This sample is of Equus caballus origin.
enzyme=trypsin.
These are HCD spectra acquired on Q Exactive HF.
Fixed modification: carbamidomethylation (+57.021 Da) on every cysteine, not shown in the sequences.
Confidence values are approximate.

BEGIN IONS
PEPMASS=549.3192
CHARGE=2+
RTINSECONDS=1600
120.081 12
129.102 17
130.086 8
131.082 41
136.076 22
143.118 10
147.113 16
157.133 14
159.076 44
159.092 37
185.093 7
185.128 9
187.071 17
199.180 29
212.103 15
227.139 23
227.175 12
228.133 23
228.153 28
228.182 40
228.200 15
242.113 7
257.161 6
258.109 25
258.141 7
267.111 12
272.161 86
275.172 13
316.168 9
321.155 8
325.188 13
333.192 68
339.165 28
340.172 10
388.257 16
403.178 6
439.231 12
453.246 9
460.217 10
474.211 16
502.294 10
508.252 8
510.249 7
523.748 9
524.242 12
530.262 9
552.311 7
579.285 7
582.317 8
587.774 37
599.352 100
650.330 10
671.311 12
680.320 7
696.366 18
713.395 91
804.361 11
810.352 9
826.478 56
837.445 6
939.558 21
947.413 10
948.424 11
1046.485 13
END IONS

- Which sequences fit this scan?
  1. SALLNPNLQK: near certain

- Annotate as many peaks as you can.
    147.113 y1+
  275.172 y2+
  388.257 y3+
  502.294 y4+
  599.352 y5+
  713.395 y6+
  826.478 y7+
  939.558 y8+
  159.076 b2+
  272.161 b3+
  129.102 y1-H2O+
  130.086 y1-NH3+
  257.161 y2-H2O+
  696.366 y6-NH3+
  131.082 a2+
  157.133 int. AL-CO
  185.128 int. AL
  199.180 int. LL-CO
  212.103 int. NP
  227.175 int. LL
  228.133 int. LN
  325.188 int. LNP
  439.231 int. LNPN
  453.246 int. PNLQ